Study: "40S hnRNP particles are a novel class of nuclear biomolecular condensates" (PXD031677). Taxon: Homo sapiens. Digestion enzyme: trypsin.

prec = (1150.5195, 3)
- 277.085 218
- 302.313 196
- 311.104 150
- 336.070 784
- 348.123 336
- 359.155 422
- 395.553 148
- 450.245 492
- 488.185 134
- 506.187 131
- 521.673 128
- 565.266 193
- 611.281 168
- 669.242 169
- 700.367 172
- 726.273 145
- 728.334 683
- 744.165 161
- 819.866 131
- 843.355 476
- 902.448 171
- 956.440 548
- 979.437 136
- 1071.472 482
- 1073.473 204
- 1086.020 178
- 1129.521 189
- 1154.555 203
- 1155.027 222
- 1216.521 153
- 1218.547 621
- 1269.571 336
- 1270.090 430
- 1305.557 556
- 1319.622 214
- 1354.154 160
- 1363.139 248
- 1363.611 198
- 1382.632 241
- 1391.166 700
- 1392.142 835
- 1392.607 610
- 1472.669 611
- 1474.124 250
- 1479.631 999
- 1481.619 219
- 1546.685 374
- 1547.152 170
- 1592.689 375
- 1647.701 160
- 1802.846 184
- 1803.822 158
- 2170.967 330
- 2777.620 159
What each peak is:
450.245: y3 +FQR
565.266: y4 +D
728.334: y5 +Y
843.355: y6 +D
956.440: y7 +L
1071.472: y8 +D
1218.547: y9 +F
1305.557: y10 +S
1392.607: y11 +S
1479.631: y12 +S
1802.846: y15 +PLL
1086.020: y19++
1154.555: y20++ +H
1269.571: y22++ +TE
1391.166: y25++ +GSV
1472.669: y26++ +Y
359.155: b4
506.187: b5 +M(ox)
669.242: b6 +Y
726.273: b7 +G
1647.701: b16
1354.154: y24-NH3++
1382.632: y25-NH3++
488.185: b5-H2O
277.085: internal-EM(ox)
311.104: internal-M(ox)Y
348.123: internal-AEM(ox)
Suggested sequence: SAAEM(ox)YGSVTEHPSPSPLLSSSFDLDYDFQR (almost certain)
PTMs: oxidation on M5
Chemical formula: C151H221N37O54S
Precursor mass error: -1.1 ppm
Intensity explained: 59%
Bonds covered: 18 of 30
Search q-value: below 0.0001
Protein: Heterogeneous nuclear ribonucleoproteins C1/C2 (HNRNPC, P07910)
Position in protein: 100-130
Species: Homo sapiens